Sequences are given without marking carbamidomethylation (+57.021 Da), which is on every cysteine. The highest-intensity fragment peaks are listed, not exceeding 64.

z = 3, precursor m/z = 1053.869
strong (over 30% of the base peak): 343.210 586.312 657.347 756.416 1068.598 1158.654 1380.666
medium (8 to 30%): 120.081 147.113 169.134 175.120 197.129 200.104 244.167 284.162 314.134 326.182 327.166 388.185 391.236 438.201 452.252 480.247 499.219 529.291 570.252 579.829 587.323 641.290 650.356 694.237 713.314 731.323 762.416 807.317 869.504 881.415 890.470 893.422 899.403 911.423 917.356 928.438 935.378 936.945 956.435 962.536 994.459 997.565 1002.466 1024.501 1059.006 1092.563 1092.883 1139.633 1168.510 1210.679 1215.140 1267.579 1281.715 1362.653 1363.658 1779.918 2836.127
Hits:
- TLDGEAGSPAGPDVLPTDGQAAAAQLVAGWPAR	99%
Chemical formula: C137H215N39O47
Monoisotopic mass: 3158.5633 Da
Explained intensity: 59%
Bond coverage: 18 of 32
Neutral mass: 3158.585 Da
Order not shown by the fragments: T1-S8, P9-A10, P12-D13, P16-Q20, P31-A32
Labelled peaks:
m/z 175.120: y1
m/z 343.210: y3
m/z 529.291: y4
m/z 586.312: y5
m/z 657.347: y6
m/z 756.416: y7
m/z 869.504: y8
m/z 997.565: y9
m/z 1068.598: y10
m/z 1139.633: y11
m/z 1210.679: y12
m/z 1281.715: y13
m/z 1779.918: y18
m/z 890.470: y18++
m/z 1215.140: y25++
m/z 731.323: b8
m/z 899.403: b10
m/z 956.435: b11
m/z 1168.510: b13
m/z 1267.579: b14
m/z 1380.666: b15
m/z 326.182: y3-NH3
m/z 197.129: b2-H2O
m/z 713.314: b8-H2O
m/z 881.415: b10-H2O
m/z 1362.653: b15-H2O
m/z 928.438: a11
m/z 200.104: internal-QA
m/z 314.134: internal-PTD
m/z 438.201: internal-PAGPD
m/z 499.219: internal-PTDGQ
m/z 570.252: internal-PTDGQA
m/z 1363.658: b15-H2O isotope

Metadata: Derived from Homo sapiens. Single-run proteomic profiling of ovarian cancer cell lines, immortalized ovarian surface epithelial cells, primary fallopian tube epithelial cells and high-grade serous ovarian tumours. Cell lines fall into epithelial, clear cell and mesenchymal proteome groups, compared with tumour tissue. Enzyme: trypsin. Fragmented using HCD.